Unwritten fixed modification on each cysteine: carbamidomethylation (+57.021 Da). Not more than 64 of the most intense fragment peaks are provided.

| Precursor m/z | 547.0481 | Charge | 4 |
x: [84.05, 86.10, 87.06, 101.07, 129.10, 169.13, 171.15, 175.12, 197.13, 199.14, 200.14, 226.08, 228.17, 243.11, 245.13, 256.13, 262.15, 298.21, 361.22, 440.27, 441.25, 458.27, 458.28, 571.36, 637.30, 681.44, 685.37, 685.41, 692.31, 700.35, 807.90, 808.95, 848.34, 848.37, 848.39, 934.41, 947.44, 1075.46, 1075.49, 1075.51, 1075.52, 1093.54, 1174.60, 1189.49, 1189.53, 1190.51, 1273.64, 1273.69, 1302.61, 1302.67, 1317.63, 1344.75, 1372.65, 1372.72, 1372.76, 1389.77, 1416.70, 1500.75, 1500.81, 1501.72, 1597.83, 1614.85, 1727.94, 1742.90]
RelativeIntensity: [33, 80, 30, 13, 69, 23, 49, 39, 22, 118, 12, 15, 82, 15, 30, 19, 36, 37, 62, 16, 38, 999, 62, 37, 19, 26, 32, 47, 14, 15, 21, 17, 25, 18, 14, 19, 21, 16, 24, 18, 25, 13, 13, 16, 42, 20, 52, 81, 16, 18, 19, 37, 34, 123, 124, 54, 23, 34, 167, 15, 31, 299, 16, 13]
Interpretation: VVVKPASPAGHDDVQNLPVSR - 90%
Monoisotopic mass: 2184.1651 Da
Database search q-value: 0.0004
Protein's organism: Xenopus laevis
Neutral mass: 2184.163 Da
Order not fixed by the main ion series: K4-S7, P8-D13
Peaks accounted for: 84.05: imm(Q-NH3), 86.10: imm(L/I), 87.06: imm(N), 101.07: imm(Q), 169.13: internal PV-CO, 171.15: a2, 175.12: y1, 197.13: internal PV, 199.14: b2, 228.17: internal VK, 243.11: internal QN, 245.13: y2-NH3, 256.13: internal PAS, 262.15: y2, 298.21: b3, 361.22: y3, 440.27: y4-H2O, 441.25: y4-NH3, 458.27: y4, 571.36: y5, 681.44: b7, 685.41: y6, 807.90: b16^2+, 1273.64: b13, 1344.75: a14, 1372.72: b14, 1500.75: b15, 1597.83: b16-NH3, 1614.85: b16, 1727.94: b17, 1742.90: y17-NH3

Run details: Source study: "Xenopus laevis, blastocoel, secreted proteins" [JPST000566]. Source species: Xenopus laevis. Proteome analysis of blastocoel fluid from Xenopus laevis embryos to identify secreted proteins, using sensitive nanoLC-MS/MS with miniaturized spray columns. Proteins were digested with trypsin.